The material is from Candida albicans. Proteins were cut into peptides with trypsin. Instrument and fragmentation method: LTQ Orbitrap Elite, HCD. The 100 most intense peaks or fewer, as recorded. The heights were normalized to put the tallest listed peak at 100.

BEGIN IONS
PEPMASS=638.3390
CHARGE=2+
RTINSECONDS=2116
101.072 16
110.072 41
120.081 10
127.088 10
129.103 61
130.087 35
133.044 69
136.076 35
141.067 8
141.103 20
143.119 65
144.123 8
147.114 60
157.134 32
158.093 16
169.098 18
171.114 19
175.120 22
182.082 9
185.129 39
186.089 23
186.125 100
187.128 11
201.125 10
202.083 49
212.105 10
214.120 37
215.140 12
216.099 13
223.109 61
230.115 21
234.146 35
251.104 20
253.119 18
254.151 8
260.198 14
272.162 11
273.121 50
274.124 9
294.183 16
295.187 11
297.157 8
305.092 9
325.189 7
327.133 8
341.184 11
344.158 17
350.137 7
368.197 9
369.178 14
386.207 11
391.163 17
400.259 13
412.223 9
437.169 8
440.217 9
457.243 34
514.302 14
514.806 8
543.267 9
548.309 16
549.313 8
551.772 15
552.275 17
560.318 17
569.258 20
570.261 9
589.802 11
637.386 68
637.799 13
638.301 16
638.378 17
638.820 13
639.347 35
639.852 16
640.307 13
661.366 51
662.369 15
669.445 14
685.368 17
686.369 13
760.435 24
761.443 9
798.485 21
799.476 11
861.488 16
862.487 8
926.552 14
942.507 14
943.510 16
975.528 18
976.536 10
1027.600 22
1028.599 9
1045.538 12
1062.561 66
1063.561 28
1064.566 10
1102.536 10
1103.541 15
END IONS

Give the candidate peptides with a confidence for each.
NVSNTVTGSQIR
Chance of being right: 0.99

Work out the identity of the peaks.
101.072: immonium Q, 158.093: y1-NH3, 175.120: y1, 186.125: a2, 187.128: a2 isotope, 214.120: b2, 273.121: internal GSQ, 274.124: internal GSQ isotope, 386.207: internal GSQI, 560.318: y5, 661.366: y6, 662.369: y6 isotope, 760.435: y7, 761.443: y7 isotope, 861.488: y8, 862.487: y8 isotope, 975.528: y9, 976.536: y9 isotope, 1045.538: y10-NH3, 1062.561: y10, 1063.561: y10 isotope, 1064.566: y10 2nd isotope
Likely interfering peptide: GLC[Carbamidomethyl]GSIHSQVSK (2+), giving 147.114: y1, 171.114: b2, 234.146: y2, 548.309: y5, 685.368: y6, 942.507: y9, 1102.536: y10